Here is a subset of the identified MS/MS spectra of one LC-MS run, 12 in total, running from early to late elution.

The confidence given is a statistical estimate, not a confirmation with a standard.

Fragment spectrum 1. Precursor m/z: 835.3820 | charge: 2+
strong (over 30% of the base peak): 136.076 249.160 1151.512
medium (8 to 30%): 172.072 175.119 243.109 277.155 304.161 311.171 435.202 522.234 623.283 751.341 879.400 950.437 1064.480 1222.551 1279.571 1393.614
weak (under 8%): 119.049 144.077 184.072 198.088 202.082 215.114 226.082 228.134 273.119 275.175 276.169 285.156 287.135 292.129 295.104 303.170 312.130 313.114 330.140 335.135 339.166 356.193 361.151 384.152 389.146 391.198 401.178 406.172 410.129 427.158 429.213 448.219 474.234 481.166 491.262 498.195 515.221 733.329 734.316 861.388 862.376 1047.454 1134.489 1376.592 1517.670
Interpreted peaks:
* 175.119 = y1 +R
* 304.161 = y2 +E
* 435.202 = y3 +M
* 522.234 = y4 +S
* 623.283 = y5 +T
* 751.341 = y6 +Q
* 879.400 = y7 +Q
* 950.437 = y8 +A
* 1064.480 = y9 +N
* 1151.512 = y10 +S
* 1222.551 = y11 +A
* 1279.571 = y12 +G
* 1393.614 = y13 +N
* 277.155 = b2 +YL
* 391.198 = b3 +N
* 448.219 = b4 +G
* 287.135 = y2-NH3
* 733.329 = y6-H2O
* 734.316 = y6-NH3
* 861.388 = y7-H2O
* 862.376 = y7-NH3
* 1047.454 = y9-NH3
* 1134.489 = y10-NH3
* 1376.592 = y13-NH3
* 249.160 = a2
* 144.077 = int. NG-CO
* 172.072 = int. NG
* 184.072 = int. SN-H2O
* 202.082 = int. SN
* 228.134 = int. LN
* 243.109 = int. NGA
* 273.119 = int. ASN
* 285.156 = int. LNG
* 330.140 = int. NGAS
* 356.193 = int. LNGA
* 401.178 = int. SNAQ
* 429.213 = int. AQQT
* 136.076 = immonium Y
Sequence: YLNGASNAQQTSMER
Chance of being right: 99%
Mass error: -1.9 ppm
Share of listed intensity explained: 85%

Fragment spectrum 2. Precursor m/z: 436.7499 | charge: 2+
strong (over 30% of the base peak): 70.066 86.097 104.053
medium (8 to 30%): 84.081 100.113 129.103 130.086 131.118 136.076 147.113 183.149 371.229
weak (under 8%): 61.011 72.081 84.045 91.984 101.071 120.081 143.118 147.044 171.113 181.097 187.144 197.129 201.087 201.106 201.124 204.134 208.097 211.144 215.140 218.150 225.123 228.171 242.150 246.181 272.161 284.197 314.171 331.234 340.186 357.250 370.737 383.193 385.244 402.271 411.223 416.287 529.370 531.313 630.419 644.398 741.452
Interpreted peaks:
* 147.113 = y1 +K
* 218.150 = y2 +A
* 331.234 = y3 +L
* 402.271 = y4 +A
* 531.313 = y5 +E
* 644.398 = y6 +L
* 741.452 = y7 +P
* 371.229 = y7²⁺
* 129.103 = y1-H2O
* 130.086 = y1-NH3
* 201.124 = y2-NH3
* 385.244 = y4-NH3
* 201.106 = a2
* 183.149 = int. PL-CO
* 201.087 = int. EA
* 211.144 = int. PL
* 314.171 = int. LEA
* 340.186 = int. PLE
* 411.223 = int. PLEA
* 70.066 = immonium P
* 84.045 = immonium E-H2O
* 84.081 = immonium K-NH3
* 86.097 = immonium L/I
* 104.053 = immonium M
Sequence: MPLEALAK
Chance of being right: 99%
Mass error: +1.7 ppm
Share of listed intensity explained: 70%

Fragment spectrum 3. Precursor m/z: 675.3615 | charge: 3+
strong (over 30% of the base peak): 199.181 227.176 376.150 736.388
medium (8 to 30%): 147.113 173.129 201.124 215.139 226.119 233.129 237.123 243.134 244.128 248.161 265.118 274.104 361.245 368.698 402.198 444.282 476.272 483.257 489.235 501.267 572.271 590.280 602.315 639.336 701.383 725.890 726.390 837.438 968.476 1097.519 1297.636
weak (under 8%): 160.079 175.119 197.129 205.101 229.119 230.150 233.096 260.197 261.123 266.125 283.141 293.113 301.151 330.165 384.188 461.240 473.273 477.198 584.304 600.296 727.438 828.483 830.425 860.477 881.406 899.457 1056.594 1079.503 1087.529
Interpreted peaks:
* 147.113 = y1 +K
* 248.161 = y2 +T
* 361.245 = y3 +L
* 476.272 = y4 +D
* 639.336 = y5 +Y
* 736.388 = y6 +P
* 368.698 = y6²⁺
* 837.438 = y7 +T
* 968.476 = y8 +M
* 1097.519 = y9 +E
* 1297.636 = y11 +TV
* 899.457 = y16²⁺
* 227.176 = b2 +IL
* 727.438 = b7
* 828.483 = b8 +T
* 1056.594 = b10 +VE
* 230.150 = y2-H2O
* 1079.503 = y9-H2O
* 590.280 = y10-NH3²⁺
* 199.181 = a2
* 173.129 = int. VT-CO
* 197.129 = int. LT-H2O
* 201.124 = int. VT
* 205.101 = int. MT-CO
* 215.139 = int. LT
* 229.119 = int. VE
* 233.096 = int. MT
* 233.129 = int. PY-CO
* 244.128 = int. DK
* 261.123 = int. PY
* 274.104 = int. TGD
* 301.151 = int. GDK
* 330.165 = int. TVE
* 376.150 = int. PYD
* 402.198 = int. TGDK
* 477.198 = int. TPYD
* 489.235 = int. PYDL
Sequence: ILTGDKVTVEMTPYDLTK
Chance of being right: 99%
Mass error: +3.9 ppm
Share of listed intensity explained: 70%

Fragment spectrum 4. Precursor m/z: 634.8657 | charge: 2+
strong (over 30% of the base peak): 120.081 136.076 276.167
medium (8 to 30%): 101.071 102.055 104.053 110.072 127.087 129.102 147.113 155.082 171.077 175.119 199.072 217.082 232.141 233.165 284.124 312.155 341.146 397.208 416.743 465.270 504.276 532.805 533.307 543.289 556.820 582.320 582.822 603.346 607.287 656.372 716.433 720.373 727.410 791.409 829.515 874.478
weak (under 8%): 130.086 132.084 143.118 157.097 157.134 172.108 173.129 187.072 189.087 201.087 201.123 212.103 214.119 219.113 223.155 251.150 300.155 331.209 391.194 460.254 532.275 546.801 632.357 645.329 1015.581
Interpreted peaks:
* 175.119 = y1 +R
* 276.167 = y2 +T
* 391.194 = y3 +D
* 504.276 = y4 +I
* 603.346 = y5 +V
* 716.433 = y6 +L
* 829.515 = y7 +L
* 1015.581 = y9 +GE
* 556.820 = y10²⁺ +P
* 157.097 = b2 +VG
* 129.102 = a2
* 212.103 = int. GPG
* 284.124 = int. PGE
* 300.155 = int. GEL
* 341.146 = int. GPGE
* 397.208 = int. PGEL
* 102.055 = immonium E
Sequence: VGPGELLVIDTR
Chance of being right: 99%
Mass error: +2.6 ppm
Share of listed intensity explained: 33%

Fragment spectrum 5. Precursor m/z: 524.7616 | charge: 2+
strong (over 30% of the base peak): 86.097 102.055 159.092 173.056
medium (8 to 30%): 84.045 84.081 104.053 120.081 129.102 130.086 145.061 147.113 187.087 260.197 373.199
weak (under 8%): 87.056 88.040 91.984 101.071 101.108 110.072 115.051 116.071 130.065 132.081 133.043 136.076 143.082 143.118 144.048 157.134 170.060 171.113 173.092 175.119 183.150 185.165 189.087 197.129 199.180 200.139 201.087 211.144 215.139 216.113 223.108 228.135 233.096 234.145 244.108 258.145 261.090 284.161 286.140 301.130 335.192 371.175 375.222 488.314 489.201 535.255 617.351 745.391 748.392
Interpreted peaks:
* 147.113 = y1 +K
* 260.197 = y2 +L
* 375.222 = y3 +D
* 617.351 = y5 +EL
* 748.392 = y6 +M
* 115.051 = b2 +GG
* 301.130 = b3 +W
* 129.102 = y1-H2O
* 130.086 = y1-NH3
* 87.056 = a2
* 216.113 = int. GW-CO
* 233.096 = int. ME-CO
* 244.108 = int. GW
* 261.090 = int. ME
* 489.201 = int. MELD
* 84.045 = immonium E-H2O
* 84.081 = immonium K-NH3
* 86.097 = immonium L/I
* 88.040 = immonium D
* 101.108 = immonium K
* 102.055 = immonium E
* 104.053 = immonium M
* 159.092 = immonium W
Sequence: GGWMELDLK
Chance of being right: 99%
Mass error: +2.6 ppm
Share of listed intensity explained: 60%

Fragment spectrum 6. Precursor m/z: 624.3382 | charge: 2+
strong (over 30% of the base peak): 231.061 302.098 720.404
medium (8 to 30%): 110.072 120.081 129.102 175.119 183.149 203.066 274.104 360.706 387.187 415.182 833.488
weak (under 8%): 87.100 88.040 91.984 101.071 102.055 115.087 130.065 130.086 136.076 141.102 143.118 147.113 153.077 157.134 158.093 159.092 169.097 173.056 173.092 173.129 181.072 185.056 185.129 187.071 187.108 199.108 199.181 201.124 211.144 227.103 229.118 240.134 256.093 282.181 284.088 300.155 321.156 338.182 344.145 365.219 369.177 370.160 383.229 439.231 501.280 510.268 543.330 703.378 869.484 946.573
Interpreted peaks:
* 175.119 = y1 +R
* 338.182 = y2 +Y
* 439.231 = y3 +T
* 510.268 = y4 +A
* 720.404 = y6 +PL
* 360.706 = y6²⁺
* 833.488 = y7 +L
* 946.573 = y8 +I
* 231.061 = b2 +DD
* 302.098 = b3 +A
* 415.182 = b4 +I
* 158.093 = y1-NH3
* 321.156 = y2-NH3
* 703.378 = y6-NH3
* 284.088 = b3-H2O
* 88.040 = a1
* 203.066 = a2
* 274.104 = a3
* 387.187 = a4
* 157.134 = int. AI-CO
* 173.092 = int. AT
* 183.149 = int. LP-CO
* 185.129 = int. AI
* 187.071 = int. DA
* 211.144 = int. LP
* 282.181 = int. PLA
* 300.155 = int. DAI
* 383.229 = int. PLAT
* 136.076 = immonium Y
Sequence: DDAILPLATYR
Chance of being right: 99%
Mass error: +4.9 ppm
Share of listed intensity explained: 68%

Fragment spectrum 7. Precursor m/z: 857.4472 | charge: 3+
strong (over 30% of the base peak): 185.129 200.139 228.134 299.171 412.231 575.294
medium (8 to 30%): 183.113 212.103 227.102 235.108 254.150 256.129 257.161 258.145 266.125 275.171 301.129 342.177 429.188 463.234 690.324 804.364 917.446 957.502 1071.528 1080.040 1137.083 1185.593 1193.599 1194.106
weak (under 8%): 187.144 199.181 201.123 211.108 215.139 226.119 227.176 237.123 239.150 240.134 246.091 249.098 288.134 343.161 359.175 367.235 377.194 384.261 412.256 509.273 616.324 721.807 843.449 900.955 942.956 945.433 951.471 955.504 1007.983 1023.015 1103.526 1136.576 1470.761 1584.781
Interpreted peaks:
* 275.171 = y2 +QK
* 412.231 = y3 +H
* 575.294 = y4 +Y
* 690.324 = y5 +D
* 804.364 = y6 +N
* 917.446 = y7 +L
* 1103.526 = y8 +W
* 900.955 = y14²⁺
* 957.502 = y15²⁺ +L
* 1023.015 = y16²⁺ +M
* 1136.576 = y18²⁺ +IN
* 1193.599 = y19²⁺ +N
* 185.129 = b2 +AI
* 299.171 = b3 +N
* 412.256 = b4 +I
* 257.161 = y2-H2O
* 258.145 = y2-NH3
* 509.273 = b5-NH3
* 1071.528 = b18-NH3²⁺
* 384.261 = a4
* 187.144 = int. LT-CO
* 200.139 = int. IN-CO
* 215.139 = int. LT
* 227.102 = int. PE
* 228.134 = int. IN
* 246.091 = int. NM
* 266.125 = int. HQ
* 288.134 = int. TW
* 301.129 = int. YH
* 342.177 = int. NIN
* 343.161 = int. LND
* 359.175 = int. INM
* 429.188 = int. YHQ
* 1137.083 = y18²⁺ isotope
* 1194.106 = y19²⁺ isotope
Sequence: AININMLTRPELTWLNDYHQK
Chance of being right: 99%
Mass error: +3.4 ppm
Share of listed intensity explained: 76%

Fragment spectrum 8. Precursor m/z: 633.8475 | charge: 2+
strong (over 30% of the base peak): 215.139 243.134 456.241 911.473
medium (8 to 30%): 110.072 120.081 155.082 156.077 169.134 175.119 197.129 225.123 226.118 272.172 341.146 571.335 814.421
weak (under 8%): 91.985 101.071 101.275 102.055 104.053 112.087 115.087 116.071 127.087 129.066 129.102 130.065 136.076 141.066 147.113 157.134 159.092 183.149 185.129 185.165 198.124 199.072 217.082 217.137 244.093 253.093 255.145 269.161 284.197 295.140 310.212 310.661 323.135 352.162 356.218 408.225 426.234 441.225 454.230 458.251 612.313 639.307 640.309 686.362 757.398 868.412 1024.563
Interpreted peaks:
* 175.119 = y1 +R
* 272.172 = y2 +P
* 458.251 = y3 +W
* 571.335 = y4 +L
* 686.362 = y5 +D
* 757.398 = y6 +A
* 814.421 = y7 +G
* 911.473 = y8 +P
* 456.241 = y8²⁺
* 1024.563 = y9 +I
* 243.134 = b2 +EL
* 356.218 = b3 +I
* 255.145 = y2-NH3
* 441.225 = y3-NH3
* 225.123 = b2-H2O
* 102.055 = a1
* 215.139 = a2
* 101.071 = int. GA-CO
* 127.087 = int. PG-CO
* 129.066 = int. GA
* 155.082 = int. PG
* 226.118 = int. PGA
* 244.093 = int. GAD
* 341.146 = int. PGAD
* 454.230 = int. PGADL
* 640.309 = int. PGADLW
* 112.087 = immonium R-NH3
* 159.092 = immonium W
Sequence: ELIPGADLWPR
Chance of being right: 99%
Mass error: +2.9 ppm
Share of listed intensity explained: 77%

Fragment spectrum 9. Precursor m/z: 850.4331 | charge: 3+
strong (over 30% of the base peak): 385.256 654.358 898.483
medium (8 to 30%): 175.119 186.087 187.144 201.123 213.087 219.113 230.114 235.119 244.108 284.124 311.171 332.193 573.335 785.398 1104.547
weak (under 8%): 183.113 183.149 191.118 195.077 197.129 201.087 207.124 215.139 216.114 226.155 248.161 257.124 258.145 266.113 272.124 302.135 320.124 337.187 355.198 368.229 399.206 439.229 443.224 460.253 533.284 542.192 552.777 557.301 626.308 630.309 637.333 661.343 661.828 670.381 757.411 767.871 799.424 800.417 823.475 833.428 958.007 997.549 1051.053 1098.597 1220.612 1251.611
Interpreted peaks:
* 175.119 = y1 +R
* 385.256 = y3 +PL
* 557.301 = y5 +GD
* 654.358 = y6 +P
* 785.398 = y7 +M
* 898.483 = y8 +L
* 997.549 = y9 +V
* 1098.597 = y10 +T
* 833.428 = b8
* 1104.547 = b11 +VGD
* 552.777 = b11²⁺
* 1251.611 = b12 +F
* 626.308 = b12²⁺
* 661.828 = b13²⁺ +A
* 368.229 = y3-NH3
* 637.333 = y6-NH3
* 767.871 = b15-H2O²⁺
* 183.113 = int. TV-H2O
* 186.087 = int. NA
* 191.118 = int. FA-CO
* 201.087 = int. AE
* 201.123 = int. TV
* 207.124 = int. PH-CO
* 213.087 = int. DP
* 219.113 = int. FA
* 235.119 = int. PH
* 272.124 = int. VGD
* 284.124 = int. AET-H2O
* 302.135 = int. AET
* 320.124 = int. GDF
* 399.206 = int. LMPG
* 533.284 = int. PHINA
* 661.343 = int. PHINAQ
Sequence: ATPHINAQVGDFAETVLMPGDPLR
Chance of being right: 99%
Mass error: +1.2 ppm
Share of listed intensity explained: 68%

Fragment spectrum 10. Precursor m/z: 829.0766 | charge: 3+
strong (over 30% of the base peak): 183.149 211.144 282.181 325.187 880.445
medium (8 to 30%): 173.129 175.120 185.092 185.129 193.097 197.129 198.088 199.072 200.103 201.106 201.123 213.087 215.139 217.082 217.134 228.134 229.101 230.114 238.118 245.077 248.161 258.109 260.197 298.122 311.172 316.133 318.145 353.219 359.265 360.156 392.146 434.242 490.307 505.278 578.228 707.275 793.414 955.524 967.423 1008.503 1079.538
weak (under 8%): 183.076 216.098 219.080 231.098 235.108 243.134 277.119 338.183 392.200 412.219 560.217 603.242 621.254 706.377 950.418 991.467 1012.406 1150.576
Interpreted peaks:
* 260.197 = y2 +IK
* 359.265 = y3 +V
* 490.307 = y4 +M
* 706.377 = y6 +SE
* 793.414 = y7 +S
* 880.445 = y8 +S
* 1008.503 = y9 +Q
* 1079.538 = y10 +A
* 1150.576 = y11 +A
* 1012.406 = b9
* 991.467 = y9-NH3
* 238.118 = b3-H2O
* 228.134 = a3
Sequence: ASPMSFDEFLPLAAQSSSEMVIK
Chance of being right: 90%
Mass error: +6.6 ppm
Share of listed intensity explained: 17%

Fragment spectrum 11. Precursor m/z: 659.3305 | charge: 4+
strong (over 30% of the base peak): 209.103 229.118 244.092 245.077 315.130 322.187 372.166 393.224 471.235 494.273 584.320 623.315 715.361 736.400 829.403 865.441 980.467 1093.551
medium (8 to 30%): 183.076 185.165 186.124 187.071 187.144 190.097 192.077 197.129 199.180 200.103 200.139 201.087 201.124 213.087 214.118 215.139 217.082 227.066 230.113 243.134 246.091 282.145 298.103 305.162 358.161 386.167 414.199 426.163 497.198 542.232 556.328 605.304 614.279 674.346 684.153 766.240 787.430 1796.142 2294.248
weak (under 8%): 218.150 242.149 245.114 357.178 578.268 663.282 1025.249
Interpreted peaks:
* 322.187 = y2 +FR
* 393.224 = y3 +A
* 494.273 = y4 +T
* 623.315 = y5 +E
* 736.400 = y6 +L
* 865.441 = y7 +E
* 980.467 = y8 +D
* 1093.551 = y9 +I
* 209.103 = b2 +AH
* 372.166 = b3 +Y
* 471.235 = b4 +V
* 584.320 = b5 +L
* 715.361 = b6 +M
* 829.403 = b7 +N
* 305.162 = y2-NH3
* 605.304 = y5-H2O
* 556.328 = a5
* 183.076 = int. EA-H2O
* 186.124 = int. NV-CO
* 187.071 = int. AD
* 200.103 = int. QA
* 201.087 = int. EA
* 201.124 = int. VE-CO
* 214.118 = int. NV
* 215.139 = int. EL-CO
* 217.082 = int. DE-CO
* 227.066 = int. DE-H2O
* 229.118 = int. VE
* 243.134 = int. EL
* 244.092 = int. DQ
* 245.077 = int. DE
* 246.091 = int. MN
* 315.130 = int. ADQ
* 358.161 = int. IDE
* 386.167 = int. ADQA
* 414.199 = int. NVEA
Sequence: AHYVLMNVEADQAVIDELETAFR
Chance of being right: 99%
Mass error: +5.1 ppm
Share of listed intensity explained: 81%

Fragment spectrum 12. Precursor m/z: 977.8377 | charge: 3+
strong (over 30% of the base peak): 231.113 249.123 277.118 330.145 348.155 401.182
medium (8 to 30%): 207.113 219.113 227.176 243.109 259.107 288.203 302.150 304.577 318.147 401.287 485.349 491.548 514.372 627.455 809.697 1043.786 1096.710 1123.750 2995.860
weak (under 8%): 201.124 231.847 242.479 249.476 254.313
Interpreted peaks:
* 288.203 = y2 +LR
* 401.287 = y3 +I
* 514.372 = y4 +L
* 627.455 = y5 +I
* 1096.710 = y10
* 277.118 = b2 +EF
* 348.155 = b3 +A
* 259.107 = b2-H2O
* 330.145 = b3-H2O
* 401.182 = b4-H2O
* 249.123 = a2
* 219.113 = int. FA
* 227.176 = int. LI
* 243.109 = int. ANG
Sequence: EFAAYC[Carbamidomethyl]NVEHC[Carbamidomethyl]LGVANGLDALILILR
Chance of being right: 90%
Mass error: +4.4 ppm
Share of listed intensity explained: 69%

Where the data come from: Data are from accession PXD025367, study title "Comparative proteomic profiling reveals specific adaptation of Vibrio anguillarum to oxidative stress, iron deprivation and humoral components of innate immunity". Sampled organism(s): Vibrio anguillarum. Cultures in LB with 2% salt (LBs20) at 25°C harvested at several OD600 values or grown in M9va with salmon serum; pellet and secretome separated, bead homogenization, TCA precipitation, trypsin digestion, nanoLC-MS/MS on Ultimate 3000 with Q Exactive. Protein cleavage by trypsin. The fragmentation method was HCD, and the measurements were made on Q Exactive.